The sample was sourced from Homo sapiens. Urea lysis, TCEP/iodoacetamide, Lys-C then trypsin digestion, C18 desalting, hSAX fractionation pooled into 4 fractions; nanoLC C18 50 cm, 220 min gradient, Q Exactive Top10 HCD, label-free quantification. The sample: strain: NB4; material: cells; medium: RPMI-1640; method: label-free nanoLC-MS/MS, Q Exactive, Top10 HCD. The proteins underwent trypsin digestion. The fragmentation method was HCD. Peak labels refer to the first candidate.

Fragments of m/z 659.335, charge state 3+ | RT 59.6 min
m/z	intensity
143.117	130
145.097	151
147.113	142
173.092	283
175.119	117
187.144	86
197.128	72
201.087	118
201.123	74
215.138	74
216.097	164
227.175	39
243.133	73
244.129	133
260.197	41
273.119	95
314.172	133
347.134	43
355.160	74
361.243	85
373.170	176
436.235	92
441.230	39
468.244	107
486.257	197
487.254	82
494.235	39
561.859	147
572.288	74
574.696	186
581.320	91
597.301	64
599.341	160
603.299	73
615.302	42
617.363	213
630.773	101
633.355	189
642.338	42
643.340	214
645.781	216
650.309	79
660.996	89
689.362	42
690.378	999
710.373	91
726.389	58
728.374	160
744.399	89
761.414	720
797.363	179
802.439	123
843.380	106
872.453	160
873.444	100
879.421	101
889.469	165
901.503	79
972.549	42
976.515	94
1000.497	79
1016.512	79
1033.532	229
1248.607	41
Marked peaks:
ion	m/z
y1+ +K	147.11
y2+ +L	260.20
y3+ +T	361.24
y6+ +GSQ	633.36
y7+ +G	690.38
y8+ +A	761.41
y9+ +Q	889.47
y10+ +S	976.52
y11+ +G	1033.53
y13+ +SQ	1248.61
b2+ +TA	173.09
b3+ +A	244.13
b4+ +E	373.17
b5+ +L	486.26
b6+ +L	599.34
b7+ +Q(deam)	728.37
b10+ +SQG	1000.50
y8-NH3+	744.40
y9-NH3+	872.45
y9-H2O++	436.24
y11-NH3+	1016.51
y12-H2O++	572.29
b4-H2O+	355.16
b5-H2O+	468.24
b6-H2O+	581.32
b7-H2O+	710.37
a2+	145.10
internal TL-CO	187.14
internal TL-H2O	197.13
internal AE	201.09
internal TL	215.14
internal SQ	216.10
internal LL	227.18
internal EL	243.13
internal SQG	273.12
internal AEL	314.17
Peptide call: TAAELLQ(deam)SQGSQAGGSQTLK
Reliability: high, 95%
Competing matches: none found
Modifications: deamidation on Q7
Molecular formula: C81H138N24O33
Calculated mass: 1974.9858 Da
Backbone bonds with an ion: 15 of 19
From protein: Septin-6 (SEPTIN6, Q14141)
Residues: 401-420
Order not fixed by the main ion series: T1-A2, S8-Q9, G15-Q17